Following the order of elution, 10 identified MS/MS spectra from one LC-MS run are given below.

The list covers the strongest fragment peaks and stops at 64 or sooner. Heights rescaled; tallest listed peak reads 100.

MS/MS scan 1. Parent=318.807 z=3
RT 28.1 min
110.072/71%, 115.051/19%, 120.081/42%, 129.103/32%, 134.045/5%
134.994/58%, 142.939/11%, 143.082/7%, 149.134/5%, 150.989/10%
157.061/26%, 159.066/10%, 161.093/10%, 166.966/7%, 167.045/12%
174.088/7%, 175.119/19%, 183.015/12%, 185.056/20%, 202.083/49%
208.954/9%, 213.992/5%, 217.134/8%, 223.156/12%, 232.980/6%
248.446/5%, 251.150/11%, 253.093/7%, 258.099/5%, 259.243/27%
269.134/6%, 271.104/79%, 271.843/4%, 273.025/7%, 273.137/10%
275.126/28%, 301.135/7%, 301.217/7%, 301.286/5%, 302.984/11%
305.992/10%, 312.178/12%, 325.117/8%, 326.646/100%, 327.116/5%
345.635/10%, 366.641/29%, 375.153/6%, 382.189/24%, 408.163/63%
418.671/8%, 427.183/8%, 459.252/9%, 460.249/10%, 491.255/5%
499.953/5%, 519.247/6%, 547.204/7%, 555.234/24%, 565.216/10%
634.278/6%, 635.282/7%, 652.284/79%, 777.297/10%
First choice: TSNPFHHD
Conf.: 99%
Chemical formula: C41H55N13O14 | Monoisotopic mass: 953.3991 Da | Source protein: Cyclin-dependent kinase 19 (CDK19, Q9BWU1) | Protein positions: 243-250
Ion assignments:
134.045 → y1 +D
271.104 → y2 +H
408.163 → y3 +H
555.234 → y4 +F
652.284 → y5 +P
326.646 → y5^2
427.183 → y7^2 +SN
253.093 → y2-18
634.278 → y5-18
375.153 → y6-17^2
418.671 → y7-17^2
161.093 → a2
174.088 → int(SN-28)
202.083 → int(SN)
275.126 → int(HH)
382.189 → int(PFH)
519.247 → int(PFHH)
110.072 → immonium H
120.081 → immonium F

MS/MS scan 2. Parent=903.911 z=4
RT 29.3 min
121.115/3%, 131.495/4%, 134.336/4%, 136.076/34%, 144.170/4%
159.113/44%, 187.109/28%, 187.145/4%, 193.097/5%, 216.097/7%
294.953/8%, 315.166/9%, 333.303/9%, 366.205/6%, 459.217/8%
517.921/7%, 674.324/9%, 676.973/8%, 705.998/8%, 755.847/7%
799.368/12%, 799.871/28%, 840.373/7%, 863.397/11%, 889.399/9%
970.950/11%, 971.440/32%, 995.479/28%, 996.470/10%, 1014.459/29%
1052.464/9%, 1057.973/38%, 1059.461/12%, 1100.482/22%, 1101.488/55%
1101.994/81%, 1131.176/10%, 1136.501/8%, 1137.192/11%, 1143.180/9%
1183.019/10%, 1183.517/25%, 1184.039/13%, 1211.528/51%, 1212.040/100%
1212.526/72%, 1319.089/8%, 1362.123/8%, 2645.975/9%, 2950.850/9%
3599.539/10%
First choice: SVQGSSQSQSTLGYSSSSQQSSQYHPSHQAHRY via the M+1 peak
Conf.: 90%
Chemical formula: C149H223N49O57 | Monoisotopic mass: 3610.6057 Da | Source protein: Cyclin-dependent kinase 19 (CDK19, Q9BWU1) | Protein positions: 470-502
Ion assignments:
674.324 → y5
995.479 → y8 +PSH
755.847 → y12^2
799.368 → y13^2 +S
863.397 → y14^2 +Q
970.950 → y16^2 +SQ
1014.459 → y17^2 +S
1057.973 → y18^2 +S
1101.488 → y19^2 +S
1183.019 → y20^2 +Y
1211.528 → y21^2 +G
1362.123 → y24^2 +STL
187.109 → b2 +SV
315.166 → b3 +Q
459.217 → b5 +GS
889.399 → b9
1059.461 → b11-18
159.113 → a2
216.097 → int(SQ)
136.076 → immonium Y
799.871 → y13^2 M+1
1101.994 → y19^2 M+1
1183.517 → y20^2 M+1
1212.040 → y21^2 M+1

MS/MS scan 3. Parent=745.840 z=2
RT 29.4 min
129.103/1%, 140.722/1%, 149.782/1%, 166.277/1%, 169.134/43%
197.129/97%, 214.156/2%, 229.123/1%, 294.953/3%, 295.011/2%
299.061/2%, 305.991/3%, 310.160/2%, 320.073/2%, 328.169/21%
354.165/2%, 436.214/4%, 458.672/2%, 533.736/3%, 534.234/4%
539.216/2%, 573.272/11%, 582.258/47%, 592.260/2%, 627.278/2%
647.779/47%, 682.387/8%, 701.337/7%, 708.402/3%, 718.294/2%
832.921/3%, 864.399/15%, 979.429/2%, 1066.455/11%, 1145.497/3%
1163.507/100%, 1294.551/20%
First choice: PVMPSDYQHSSSR
Conf.: 99%
Chemical formula: C62H95N19O22S | Monoisotopic mass: 1489.6620 Da | Source protein: Cyclin-dependent kinase 19 (CDK19, Q9BWU1) | Protein positions: 452-464
Ion assignments:
436.214 → y4
573.272 → y5 +H
701.337 → y6 +Q
864.399 → y7 +Y
979.429 → y8 +D
1066.455 → y9 +S
533.736 → y9^2
1163.507 → y10 +P
582.258 → y10^2
1294.551 → y11 +M
647.779 → y11^2
197.129 → b2 +PV
328.169 → b3 +M
627.278 → b6 +PSD
1145.497 → y10-18
310.160 → b3-18
169.134 → a2

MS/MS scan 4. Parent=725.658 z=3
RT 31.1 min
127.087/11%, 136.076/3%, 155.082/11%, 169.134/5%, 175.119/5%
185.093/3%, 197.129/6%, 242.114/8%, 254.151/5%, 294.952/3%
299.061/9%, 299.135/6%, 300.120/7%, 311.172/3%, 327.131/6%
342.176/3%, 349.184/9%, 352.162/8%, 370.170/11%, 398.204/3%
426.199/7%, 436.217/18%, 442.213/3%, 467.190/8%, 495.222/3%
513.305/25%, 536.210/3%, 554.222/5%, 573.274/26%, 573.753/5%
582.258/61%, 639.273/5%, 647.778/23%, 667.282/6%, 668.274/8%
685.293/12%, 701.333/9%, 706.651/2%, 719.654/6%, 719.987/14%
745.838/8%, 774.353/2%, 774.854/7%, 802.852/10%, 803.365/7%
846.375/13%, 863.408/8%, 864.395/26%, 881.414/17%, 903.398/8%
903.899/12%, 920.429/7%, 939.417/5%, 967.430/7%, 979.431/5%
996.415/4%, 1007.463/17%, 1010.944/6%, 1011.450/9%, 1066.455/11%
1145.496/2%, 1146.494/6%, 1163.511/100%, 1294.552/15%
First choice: GPSGANSGGPVMPSDYQHSSSR
Conf.: 99%
Chemical formula: C88H135N29O34S | Monoisotopic mass: 2173.9447 Da | Source protein: Cyclin-dependent kinase 19 (CDK19, Q9BWU1) | Protein positions: 443-464
Ion assignments:
175.119 → y1 +R
349.184 → y3 +SS
436.217 → y4 +S
573.274 → y5 +H
701.333 → y6 +Q
864.395 → y7 +Y
979.431 → y8 +D
1066.455 → y9 +S
1163.511 → y10 +P
582.258 → y10^2
1294.552 → y11 +M
647.778 → y11^2
745.838 → y13^2 +PV
774.353 → y14^2 +G
802.852 → y15^2 +G
846.375 → y16^2 +S
903.398 → y17^2 +N
967.430 → y19^2 +GA
1010.944 → y20^2 +S
706.651 → y21^3 +P
155.082 → b2 +GP
242.114 → b3 +S
299.135 → b4 +G
370.170 → b5 +A
685.293 → b9
881.414 → b11 +PV
1145.496 → y10-18
1146.494 → y10-17
352.162 → b5-18
467.190 → b6-17
554.222 → b7-17
667.282 → b9-18
863.408 → b11-18
127.087 → a2
342.176 → a5
719.654 → p-18^3
719.987 → p-17^3
169.134 → int(PV-28)
185.093 → int(PS)
197.129 → int(PV)
254.151 → int(GPV)
300.120 → int(PSD)
311.172 → int(GGPV)
136.076 → immonium Y
903.899 → y17^2 M+1
1011.450 → y20^2 M+1

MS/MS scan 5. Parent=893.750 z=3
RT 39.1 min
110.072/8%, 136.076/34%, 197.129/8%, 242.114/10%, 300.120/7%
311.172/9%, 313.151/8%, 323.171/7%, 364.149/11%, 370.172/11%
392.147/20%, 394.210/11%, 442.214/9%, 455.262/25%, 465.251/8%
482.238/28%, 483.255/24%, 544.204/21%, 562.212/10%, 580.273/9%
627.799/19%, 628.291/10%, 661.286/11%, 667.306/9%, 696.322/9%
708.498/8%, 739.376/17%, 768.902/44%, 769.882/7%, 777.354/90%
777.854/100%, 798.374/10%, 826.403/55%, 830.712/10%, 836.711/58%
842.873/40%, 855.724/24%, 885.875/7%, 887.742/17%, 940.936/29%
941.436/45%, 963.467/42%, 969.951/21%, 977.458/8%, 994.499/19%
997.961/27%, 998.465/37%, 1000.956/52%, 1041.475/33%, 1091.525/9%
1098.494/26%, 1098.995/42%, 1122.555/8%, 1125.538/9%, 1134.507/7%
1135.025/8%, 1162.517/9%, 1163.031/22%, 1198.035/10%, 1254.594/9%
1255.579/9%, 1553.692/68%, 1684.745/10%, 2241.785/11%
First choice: LGPSGANSGGPVMPSDYQHSSSRLNY via the M+1 peak
Conf.: 90%
Chemical formula: C113H172N34O40S | Monoisotopic mass: 2677.2191 Da | Source protein: Cyclin-dependent kinase 19 (CDK19, Q9BWU1) | Protein positions: 442-467
Ion assignments:
739.376 → y6
826.403 → y7 +S
963.467 → y8 +H
482.238 → y8^2
1091.525 → y9 +Q
1254.594 → y10 +Y
627.799 → y10^2
1553.692 → y13 +PSD
777.354 → y13^2
1684.745 → y14 +M
842.873 → y14^2
940.936 → y16^2 +PV
997.961 → y18^2 +GG
1041.475 → y19^2 +S
1098.494 → y20^2 +N
1162.517 → y22^2 +GA
836.711 → y24^3 +PS
855.724 → y25^3 +G
483.255 → b6
798.374 → b10
994.499 → b12 +PV
1125.538 → b13 +M
394.210 → b5-18
465.251 → b6-18
580.273 → b7-17
667.306 → b8-17
455.262 → a6
887.742 → p-17^3
197.129 → int(PV)
242.114 → int(GPS)
300.120 → int(PSD)
311.172 → int(GGPV)
313.151 → int(PSGA)
110.072 → immonium H
136.076 → immonium Y
777.854 → y13^2 M+1
941.436 → y16^2 M+1
998.465 → y18^2 M+1
1098.995 → y20^2 M+1

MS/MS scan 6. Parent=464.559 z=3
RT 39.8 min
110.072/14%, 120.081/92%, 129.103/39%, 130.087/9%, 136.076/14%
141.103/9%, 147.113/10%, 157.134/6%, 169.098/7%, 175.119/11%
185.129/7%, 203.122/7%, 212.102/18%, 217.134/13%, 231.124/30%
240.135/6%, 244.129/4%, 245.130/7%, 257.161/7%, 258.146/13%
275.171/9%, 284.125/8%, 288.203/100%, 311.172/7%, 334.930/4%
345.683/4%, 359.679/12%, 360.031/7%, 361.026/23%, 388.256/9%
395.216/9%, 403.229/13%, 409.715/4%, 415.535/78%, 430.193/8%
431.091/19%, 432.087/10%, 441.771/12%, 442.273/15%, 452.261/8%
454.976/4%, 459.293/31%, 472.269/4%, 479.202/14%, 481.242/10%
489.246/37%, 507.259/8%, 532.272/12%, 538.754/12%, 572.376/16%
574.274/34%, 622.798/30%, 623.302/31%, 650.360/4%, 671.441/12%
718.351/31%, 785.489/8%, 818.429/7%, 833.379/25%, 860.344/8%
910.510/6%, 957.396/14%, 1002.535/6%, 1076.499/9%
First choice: FPADKDWEDIR
Conf.: 99%
Chemical formula: C63H90N16O20 | Monoisotopic mass: 1390.6517 Da | Source protein: Cyclin-dependent kinase 19 (CDK19, Q9BWU1) | Protein positions: 261-271
Ion assignments:
175.119 → y1 +R
288.203 → y2 +I
403.229 → y3 +D
532.272 → y4 +E
718.351 → y5 +W
359.679 → y5^2
833.379 → y6 +D
481.242 → y7^2 +K
1076.499 → y8 +D
538.754 → y8^2
574.274 → y9^2 +A
622.798 → y10^2 +P
415.535 → y10^3
245.130 → b2 +FP
217.134 → a2
284.125 → int(PAD)
430.193 → int(ADKD)
120.081 → immonium F
623.302 → y10^2 M+1

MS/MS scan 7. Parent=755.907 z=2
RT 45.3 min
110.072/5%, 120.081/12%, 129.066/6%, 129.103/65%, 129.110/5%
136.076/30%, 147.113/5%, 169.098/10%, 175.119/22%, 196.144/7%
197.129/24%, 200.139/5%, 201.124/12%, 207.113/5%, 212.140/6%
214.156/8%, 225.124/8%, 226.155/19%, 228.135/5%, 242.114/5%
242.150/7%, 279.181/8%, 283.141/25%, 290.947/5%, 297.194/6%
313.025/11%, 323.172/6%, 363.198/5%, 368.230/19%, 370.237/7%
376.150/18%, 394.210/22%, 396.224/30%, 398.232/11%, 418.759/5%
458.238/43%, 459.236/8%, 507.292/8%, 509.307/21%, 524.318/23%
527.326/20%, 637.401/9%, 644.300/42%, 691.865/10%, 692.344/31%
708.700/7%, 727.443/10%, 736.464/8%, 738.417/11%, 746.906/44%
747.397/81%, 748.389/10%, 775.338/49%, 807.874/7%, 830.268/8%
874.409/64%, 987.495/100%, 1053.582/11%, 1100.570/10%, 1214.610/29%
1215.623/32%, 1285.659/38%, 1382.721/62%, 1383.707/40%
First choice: KPANILVMGEGPER
Conf.: 99%
Chemical formula: C65H111N19O20S | Monoisotopic mass: 1509.7973 Da
Ion assignments:
175.119 → y1 +R
458.238 → y4 +GPE
644.300 → y6 +GE
775.338 → y7 +M
874.409 → y8 +V
987.495 → y9 +L
1100.570 → y10 +I
1214.610 → y11 +N
1285.659 → y12 +A
1382.721 → y13 +P
691.865 → y13^2
226.155 → b2 +KP
297.194 → b3 +A
524.318 → b5 +NI
637.401 → b6 +L
736.464 → b7 +V
1053.582 → b10 +MGE
279.181 → b3-18
394.210 → b4-17
507.292 → b5-17
746.906 → p-18^2
747.397 → p-17^2
169.098 → int(PA)
200.139 → int(NI-28)
228.135 → int(NI)
283.141 → int(PAN)
396.224 → int(PANI)
509.307 → int(PANIL)
1215.623 → y11 M+1

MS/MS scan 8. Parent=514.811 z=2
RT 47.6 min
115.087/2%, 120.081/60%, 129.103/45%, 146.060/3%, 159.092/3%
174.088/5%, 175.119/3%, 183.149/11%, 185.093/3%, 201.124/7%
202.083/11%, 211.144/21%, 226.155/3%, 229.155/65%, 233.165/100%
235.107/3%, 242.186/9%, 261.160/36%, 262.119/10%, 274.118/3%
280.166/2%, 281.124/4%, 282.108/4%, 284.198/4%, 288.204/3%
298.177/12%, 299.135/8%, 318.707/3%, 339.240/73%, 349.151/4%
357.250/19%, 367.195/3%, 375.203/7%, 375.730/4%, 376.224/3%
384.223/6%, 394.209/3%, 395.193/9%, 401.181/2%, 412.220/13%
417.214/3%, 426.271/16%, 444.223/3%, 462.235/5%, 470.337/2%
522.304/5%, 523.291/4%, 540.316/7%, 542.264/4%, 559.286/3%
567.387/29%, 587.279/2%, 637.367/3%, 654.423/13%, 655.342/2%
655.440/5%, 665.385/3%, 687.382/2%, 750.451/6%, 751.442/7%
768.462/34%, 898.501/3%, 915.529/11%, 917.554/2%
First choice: LFNSPLKPL
Conf.: 99%
Chemical formula: C50H81N11O12 | Monoisotopic mass: 1027.6066 Da
Ion assignments:
229.155 → y2 +PL
357.250 → y3 +K
470.337 → y4 +L
567.387 → y5 +P
284.198 → y5^2
654.423 → y6 +S
768.462 → y7 +N
915.529 → y8 +F
261.160 → b2 +LF
375.203 → b3 +N
462.235 → b4 +S
559.286 → b5 +P
211.144 → y2-18
339.240 → y3-18
318.707 → y6-18^2
750.451 → y7-18
751.442 → y7-17
375.730 → y7-18^2
376.224 → y7-17^2
898.501 → y8-17
444.223 → b4-18
542.264 → b5-17
655.342 → b6-17
233.165 → a2
174.088 → int(NS-28)
185.093 → int(SP)
202.083 → int(NS)
226.155 → int(KP)
242.186 → int(LK)
262.119 → int(FN)
280.166 → int(SPL-18)
281.124 → int(NSP-18)
298.177 → int(SPL)
299.135 → int(NSP)
349.151 → int(FNS)
412.220 → int(NSPL)
426.271 → int(SPLK)
120.081 → immonium F

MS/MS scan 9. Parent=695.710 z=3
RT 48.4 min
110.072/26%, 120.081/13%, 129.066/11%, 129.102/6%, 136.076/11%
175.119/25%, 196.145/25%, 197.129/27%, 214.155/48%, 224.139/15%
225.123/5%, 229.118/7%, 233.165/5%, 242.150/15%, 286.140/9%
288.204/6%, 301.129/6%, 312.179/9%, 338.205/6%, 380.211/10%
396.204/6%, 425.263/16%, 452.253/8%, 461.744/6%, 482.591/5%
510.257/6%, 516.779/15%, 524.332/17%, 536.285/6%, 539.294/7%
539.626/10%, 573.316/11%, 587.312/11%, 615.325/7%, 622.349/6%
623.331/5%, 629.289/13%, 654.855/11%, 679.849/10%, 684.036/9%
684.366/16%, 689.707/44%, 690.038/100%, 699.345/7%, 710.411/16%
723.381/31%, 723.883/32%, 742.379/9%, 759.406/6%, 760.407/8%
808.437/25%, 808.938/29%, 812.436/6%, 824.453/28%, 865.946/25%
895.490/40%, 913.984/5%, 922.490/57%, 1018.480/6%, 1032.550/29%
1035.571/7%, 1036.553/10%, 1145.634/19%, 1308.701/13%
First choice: QILDGIHYLHANWVLHR
Conf.: 99%
Chemical formula: C97H145N29O23 | Monoisotopic mass: 2084.1068 Da
Ion assignments:
175.119 → y1 +R
312.179 → y2 +H
425.263 → y3 +L
524.332 → y4 +V
710.411 → y5 +W
824.453 → y6 +N
895.490 → y7 +A
1032.550 → y8 +H
516.779 → y8^2
1145.634 → y9 +L
573.316 → y9^2
1308.701 → y10 +Y
654.855 → y10^2
723.381 → y11^2 +H
808.437 → y13^2 +GI
865.946 → y14^2 +D
922.490 → y15^2 +L
242.150 → b2 +QI
913.984 → y15-17^2
224.139 → b2-18
225.123 → b2-17
338.205 → b3-17
452.253 → b4-18
510.257 → b5-17
760.407 → b7-17
380.211 → b7-18^2
461.744 → b8-18^2
1035.571 → b9-18
1036.553 → b9-17
587.312 → b10-17^2
679.849 → b12-17^2
214.155 → a2
689.707 → p-18^3
690.038 → p-17^3
229.118 → int(LD)
286.140 → int(LDG)
301.129 → int(HY)
110.072 → immonium H
136.076 → immonium Y
723.883 → y11^2 M+1
808.938 → y13^2 M+1

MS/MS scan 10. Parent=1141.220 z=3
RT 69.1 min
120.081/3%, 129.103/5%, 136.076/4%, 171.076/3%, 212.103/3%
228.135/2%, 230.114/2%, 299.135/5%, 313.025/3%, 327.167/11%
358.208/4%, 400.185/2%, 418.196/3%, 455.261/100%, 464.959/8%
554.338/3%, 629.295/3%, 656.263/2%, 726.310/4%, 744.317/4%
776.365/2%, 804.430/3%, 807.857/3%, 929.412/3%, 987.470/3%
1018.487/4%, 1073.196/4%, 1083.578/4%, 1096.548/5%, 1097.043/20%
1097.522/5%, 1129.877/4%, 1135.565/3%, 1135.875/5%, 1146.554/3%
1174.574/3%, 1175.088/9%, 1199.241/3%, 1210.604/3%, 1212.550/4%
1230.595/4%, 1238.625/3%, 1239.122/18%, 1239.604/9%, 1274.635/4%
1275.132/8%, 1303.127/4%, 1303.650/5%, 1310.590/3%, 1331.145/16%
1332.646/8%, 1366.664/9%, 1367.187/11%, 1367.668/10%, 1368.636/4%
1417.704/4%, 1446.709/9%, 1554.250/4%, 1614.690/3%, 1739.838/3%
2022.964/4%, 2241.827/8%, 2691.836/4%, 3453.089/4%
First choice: STQTNGTAGGAGAGVGGTGAGLQHSQDSSLNQVPPNK
Conf.: 90%
Chemical formula: C138H225N47O55 | Monoisotopic mass: 3420.6254 Da | Source protein: Cyclin-dependent kinase 19 (CDK19, Q9BWU1) | Protein positions: 402-438
Ion assignments:
358.208 → y3 +PNK
455.261 → y4 +P
228.135 → y4^2
554.338 → y5 +V
1083.578 → y10
1096.548 → y22^2
1174.574 → y24^2 +GV
1238.625 → y26^2 +GA
1331.145 → y29^2 +GGA
1366.664 → y30^2 +A
418.196 → b4
1230.595 → b15
129.103 → y1-18
171.076 → b2-18
299.135 → b3-18
400.185 → b4-18
744.317 → b8-17
929.412 → b11-17
1212.550 → b15-18
212.103 → int(PN)
230.114 → int(TQ)

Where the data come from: Sample: Homo sapiens. MS/MS fragmentation: HCD.